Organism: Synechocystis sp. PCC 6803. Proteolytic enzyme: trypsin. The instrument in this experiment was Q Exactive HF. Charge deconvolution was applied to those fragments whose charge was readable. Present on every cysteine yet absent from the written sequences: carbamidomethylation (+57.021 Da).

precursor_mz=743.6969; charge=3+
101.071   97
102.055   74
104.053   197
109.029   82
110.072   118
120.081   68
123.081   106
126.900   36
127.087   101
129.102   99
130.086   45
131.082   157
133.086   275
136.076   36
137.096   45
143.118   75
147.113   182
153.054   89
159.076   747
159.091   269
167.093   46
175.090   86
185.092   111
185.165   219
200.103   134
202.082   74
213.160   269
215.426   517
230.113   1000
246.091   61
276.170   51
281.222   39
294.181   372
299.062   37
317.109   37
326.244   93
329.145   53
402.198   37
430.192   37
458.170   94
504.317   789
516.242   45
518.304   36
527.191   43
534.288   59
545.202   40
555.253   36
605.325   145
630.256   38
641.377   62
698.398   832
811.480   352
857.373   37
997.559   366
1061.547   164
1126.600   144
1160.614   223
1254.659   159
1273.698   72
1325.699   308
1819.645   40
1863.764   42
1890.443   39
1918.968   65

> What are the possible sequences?
TGAMNSGDGIAQEWIGHPIFK
Conf.: 0.99

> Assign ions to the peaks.
b3+: 230.113
y6+: 698.398
y4+: 504.317
b2+: 159.076
y2+: 294.181
y8+: 997.559
y7+: 811.480
y11+: 1325.699
W immonium: 159.091
M immonium: 104.053
y1+: 147.113
y10+: 1254.659
a2+: 131.082
y9+: 1126.600
AQ internal: 200.103
H immonium: 110.072
y1-H2O+: 129.102
Q immonium: 101.071
b5-NH3+: 458.170
NS internal: 202.082
E immonium: 102.055
F immonium: 120.081
y5+: 641.377
MN internal: 246.091
AQE internal: 329.145
y2-H2O+: 276.170
y1-NH3+: 130.086
b6-NH3+: 545.202
SGDG internal: 317.109

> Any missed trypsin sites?
None were missed.

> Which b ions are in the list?
b2 and b3.

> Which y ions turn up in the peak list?
y1, y2, y4, y5, y6, y7, y8, y9, y10 and y11.

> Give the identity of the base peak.
m/z 230.113 is due to b3+, that is, the first 3 residues (TGA), charge 1+.